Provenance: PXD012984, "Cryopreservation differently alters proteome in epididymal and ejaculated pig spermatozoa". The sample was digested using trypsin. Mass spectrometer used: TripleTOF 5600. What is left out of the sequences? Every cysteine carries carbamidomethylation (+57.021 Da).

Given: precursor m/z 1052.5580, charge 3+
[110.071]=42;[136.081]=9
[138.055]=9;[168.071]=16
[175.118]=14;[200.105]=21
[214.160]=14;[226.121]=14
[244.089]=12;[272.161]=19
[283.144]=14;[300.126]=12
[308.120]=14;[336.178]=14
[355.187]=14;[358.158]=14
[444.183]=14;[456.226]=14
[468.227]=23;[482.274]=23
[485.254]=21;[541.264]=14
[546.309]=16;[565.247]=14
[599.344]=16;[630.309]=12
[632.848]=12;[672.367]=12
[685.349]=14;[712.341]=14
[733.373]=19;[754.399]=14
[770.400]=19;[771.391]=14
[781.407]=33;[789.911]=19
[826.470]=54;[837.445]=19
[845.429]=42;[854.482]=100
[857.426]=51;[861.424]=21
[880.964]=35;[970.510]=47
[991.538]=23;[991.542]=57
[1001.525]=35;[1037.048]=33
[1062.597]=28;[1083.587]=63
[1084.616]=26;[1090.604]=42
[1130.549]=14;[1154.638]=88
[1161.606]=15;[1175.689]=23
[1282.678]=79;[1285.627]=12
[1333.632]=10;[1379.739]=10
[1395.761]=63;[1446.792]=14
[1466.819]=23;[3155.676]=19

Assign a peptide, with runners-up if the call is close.
LLRDENLHVLNEDQALQALLSWVYFR (confidence 99%)

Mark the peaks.
mz,ion
110.07,imm. H
175.12,y1
200.11,int(QA)
468.23,y3-NH3
485.25,y3
632.85,y10-H2O++
770.40,y5
781.41,b13++
837.45,b7-NH3
845.43,b14++
854.48,b7
857.43,y6
880.96,b15++
970.51,y7
991.54,b8
1001.53,b17++
1037.05,b18++
1083.59,y8
1090.60,b9
1154.64,y9
1282.68,y10
1395.76,y11
1446.79,b12
1466.82,y12
3155.68,precursor

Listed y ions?
y1, y3, y5, y6, y7, y8, y9, y10, y11 and y12.

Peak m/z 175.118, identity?
The peak at m/z 175.118 belongs to y1, i.e. the last residue (R), charge 1+.

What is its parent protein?
Calicin (CCIN, F1ST87), residues 183 to 208.

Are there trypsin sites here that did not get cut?
Cleavage was missed after R3, for a total of 1.